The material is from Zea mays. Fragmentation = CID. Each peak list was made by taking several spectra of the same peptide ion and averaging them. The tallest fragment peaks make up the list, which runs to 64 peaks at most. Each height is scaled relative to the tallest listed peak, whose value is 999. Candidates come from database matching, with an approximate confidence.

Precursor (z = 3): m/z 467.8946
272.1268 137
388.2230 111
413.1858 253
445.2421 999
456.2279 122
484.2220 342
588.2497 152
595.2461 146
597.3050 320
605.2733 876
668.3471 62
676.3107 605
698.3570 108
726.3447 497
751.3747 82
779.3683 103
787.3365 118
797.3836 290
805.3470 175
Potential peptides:
1. FQHALEAC[Carbamidomethyl]GVNR (secure)
PTMs: carbamidomethylation on C8
Elemental formula: C59H92N20O18S
Theoretical neutral mass: 1400.6619 Da
Order not shown by the fragments: F1-H3, V10-R12
Peak assignments:
  388.2230 y(3)
  445.2421 y(4)
  605.2733 y(5)
  676.3107 y(6)
  805.3470 y(7)
  413.1858 b(3)
  484.2220 b(4)
  597.3050 b(5)
  726.3447 b(6)
  797.3836 b(7)
  272.1268 y(2)-NH3
  588.2497 y(5)-NH3
  787.3365 y(7)-H2O
  779.3683 b(7)-H2O
  456.2279 a(4)
  698.3570 a(6)